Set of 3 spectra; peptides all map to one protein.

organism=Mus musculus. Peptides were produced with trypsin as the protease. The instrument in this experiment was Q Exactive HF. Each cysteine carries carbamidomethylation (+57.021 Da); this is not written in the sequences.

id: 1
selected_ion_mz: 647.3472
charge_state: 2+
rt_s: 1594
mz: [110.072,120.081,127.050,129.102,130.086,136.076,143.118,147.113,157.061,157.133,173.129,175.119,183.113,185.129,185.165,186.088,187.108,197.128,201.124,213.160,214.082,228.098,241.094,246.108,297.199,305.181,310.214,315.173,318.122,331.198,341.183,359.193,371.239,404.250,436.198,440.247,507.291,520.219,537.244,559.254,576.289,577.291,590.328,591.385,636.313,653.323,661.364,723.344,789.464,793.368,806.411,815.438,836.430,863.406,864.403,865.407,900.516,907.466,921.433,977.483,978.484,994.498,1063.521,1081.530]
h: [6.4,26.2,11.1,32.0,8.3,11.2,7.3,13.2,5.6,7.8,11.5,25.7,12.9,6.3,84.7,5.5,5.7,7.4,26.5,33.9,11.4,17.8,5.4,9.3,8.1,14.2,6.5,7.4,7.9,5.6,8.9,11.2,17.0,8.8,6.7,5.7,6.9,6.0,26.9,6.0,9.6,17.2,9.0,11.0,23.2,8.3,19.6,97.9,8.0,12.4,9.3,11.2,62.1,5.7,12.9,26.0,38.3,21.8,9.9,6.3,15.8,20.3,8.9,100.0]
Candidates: {"LVSSAISVTTCR": "99%"}
Explained peaks:
ion	m/z
internal AI-28	157.133
internal IS-28	173.129
y1	175.119
internal IS-18	183.113
internal AI	185.129
a2	185.165
internal VS	187.108
internal IS	201.124
b2	213.160
internal SSA-18	228.098
internal SSA	246.108
y2-17	318.122
internal SSAI	359.193
y3	436.198
b5-18	440.247
y4-17	520.219
y4	537.244
y5	636.313
y6	723.344
y7	836.430
y8	907.466
y9	994.498
y10-18	1063.521
y10	1081.530

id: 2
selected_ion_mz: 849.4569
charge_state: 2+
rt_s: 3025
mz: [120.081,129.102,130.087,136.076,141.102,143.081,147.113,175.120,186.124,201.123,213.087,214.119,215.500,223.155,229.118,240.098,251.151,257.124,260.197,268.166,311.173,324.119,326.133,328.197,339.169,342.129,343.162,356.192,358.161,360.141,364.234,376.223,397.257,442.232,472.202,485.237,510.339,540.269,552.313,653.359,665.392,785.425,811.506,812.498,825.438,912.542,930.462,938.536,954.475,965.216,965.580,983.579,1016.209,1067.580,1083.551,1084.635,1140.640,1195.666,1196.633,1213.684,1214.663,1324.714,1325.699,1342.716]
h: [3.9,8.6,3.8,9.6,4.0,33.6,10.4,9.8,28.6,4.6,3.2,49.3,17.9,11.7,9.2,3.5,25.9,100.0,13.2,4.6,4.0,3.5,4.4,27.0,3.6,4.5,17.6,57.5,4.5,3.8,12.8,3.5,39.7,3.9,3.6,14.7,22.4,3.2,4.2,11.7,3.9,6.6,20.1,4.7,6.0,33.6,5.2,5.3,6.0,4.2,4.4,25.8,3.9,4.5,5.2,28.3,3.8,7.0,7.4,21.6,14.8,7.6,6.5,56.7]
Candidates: {"(+43.01)-VNVEETATSTILHIK": "90%"}
Explained peaks:
ion	m/z
y1-18	129.102
y1-17	130.087
b1	143.081
y1	147.113
internal NV-28	186.124
internal VE-28	201.123
internal NV	214.119
internal LH-28	223.155
internal VE	229.118
b2-17	240.098
internal LH	251.151
b2	257.124
y2	260.197
a3	328.197
b3-17	339.169
internal EET-18	342.129
internal NVE	343.162
b3	356.192
internal VEE	358.161
internal EET	360.141
internal ILH	364.234
y3	397.257
internal NVEE	472.202
b4	485.237
y4	510.339
y7	811.506
y8	912.542
y9-18	965.580
y9	983.579
y10	1084.635
y11-18	1195.666
y11	1213.684
y12-18	1324.714
y12-17	1325.699
y12	1342.716

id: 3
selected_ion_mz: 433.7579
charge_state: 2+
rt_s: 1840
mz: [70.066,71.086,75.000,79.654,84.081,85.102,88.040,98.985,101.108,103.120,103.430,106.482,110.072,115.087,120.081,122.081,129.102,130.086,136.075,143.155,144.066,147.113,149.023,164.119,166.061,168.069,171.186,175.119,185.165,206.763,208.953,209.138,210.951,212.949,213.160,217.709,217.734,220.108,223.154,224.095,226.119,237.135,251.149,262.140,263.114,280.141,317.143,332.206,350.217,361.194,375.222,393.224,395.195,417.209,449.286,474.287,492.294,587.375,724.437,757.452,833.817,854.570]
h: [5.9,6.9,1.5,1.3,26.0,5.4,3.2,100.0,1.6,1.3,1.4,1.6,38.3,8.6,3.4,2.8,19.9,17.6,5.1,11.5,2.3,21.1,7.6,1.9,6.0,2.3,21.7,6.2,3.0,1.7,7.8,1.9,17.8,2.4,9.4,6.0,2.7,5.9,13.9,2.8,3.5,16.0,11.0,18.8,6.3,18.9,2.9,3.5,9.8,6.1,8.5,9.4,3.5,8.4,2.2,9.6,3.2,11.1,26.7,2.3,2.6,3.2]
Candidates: {"(+43.01)-VHIVIDK": "90%"}
Explained peaks:
ion	m/z
imm(K-17)	84.081
imm(D)	88.040
imm(K)	101.108
imm(H)	110.072
a1	115.087
y1-18	129.102
y1-17	130.086
y1	147.113
y2	262.140
b2	280.141
internal HIV	350.217
y3	375.222
b3	393.224
y4	474.287
b4	492.294
y5	587.375
y6	724.437

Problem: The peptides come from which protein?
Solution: Titin (Ttn, A2ASS6).